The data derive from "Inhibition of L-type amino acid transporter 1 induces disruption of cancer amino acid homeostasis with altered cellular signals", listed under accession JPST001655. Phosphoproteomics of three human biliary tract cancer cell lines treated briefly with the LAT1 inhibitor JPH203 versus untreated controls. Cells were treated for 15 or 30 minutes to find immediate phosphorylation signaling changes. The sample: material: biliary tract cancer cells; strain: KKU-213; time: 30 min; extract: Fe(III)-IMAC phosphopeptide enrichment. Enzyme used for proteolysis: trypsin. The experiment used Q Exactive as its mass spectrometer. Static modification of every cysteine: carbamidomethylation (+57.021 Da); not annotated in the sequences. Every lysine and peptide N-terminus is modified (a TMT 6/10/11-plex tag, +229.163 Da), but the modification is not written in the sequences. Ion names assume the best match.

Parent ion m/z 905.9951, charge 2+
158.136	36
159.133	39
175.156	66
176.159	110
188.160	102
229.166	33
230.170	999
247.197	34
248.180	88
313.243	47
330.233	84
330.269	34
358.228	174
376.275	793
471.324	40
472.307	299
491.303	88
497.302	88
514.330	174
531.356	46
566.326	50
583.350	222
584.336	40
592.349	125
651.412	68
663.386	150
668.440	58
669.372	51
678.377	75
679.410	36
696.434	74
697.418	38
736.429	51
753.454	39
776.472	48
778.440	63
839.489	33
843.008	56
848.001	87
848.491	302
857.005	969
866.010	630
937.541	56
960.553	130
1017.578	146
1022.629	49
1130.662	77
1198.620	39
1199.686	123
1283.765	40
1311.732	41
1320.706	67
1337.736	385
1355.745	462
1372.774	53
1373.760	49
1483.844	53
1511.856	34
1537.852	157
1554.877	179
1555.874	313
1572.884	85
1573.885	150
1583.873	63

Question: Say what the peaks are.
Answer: 230.170 intact tag, 330.233 a1, 358.228 b1, 376.275 y1, 491.303 y2, 497.302 b2-NH3, 514.330 b2, 583.350 b3-H3PO4, 592.349 y3, 663.386 y4, 669.372 b11-H3PO4^2, 696.434 b4-H3PO4, 753.454 b5-H3PO4, 776.472 y5, 857.005 prec-H3PO4^2, 937.541 b7-H3PO4, 960.553 y7, 1017.578 y8, 1130.662 y9, 1199.686 y10-H3PO4, 1337.736 b11-H3PO4

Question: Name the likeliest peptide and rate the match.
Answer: QRS[+79.9663]LGPSLATDK (prob. 99%)

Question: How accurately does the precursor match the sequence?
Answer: The m/z calculates to 905.9951, so the error is 0.0 ppm.

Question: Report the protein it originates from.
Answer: Thioredoxin-related transmembrane protein 1 (TMX1, Q9H3N1), residues 268 to 279.

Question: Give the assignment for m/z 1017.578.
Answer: That's y8 at m/z 1017.578, in other words the last 8 residues (GPSLATDK), charge 1+.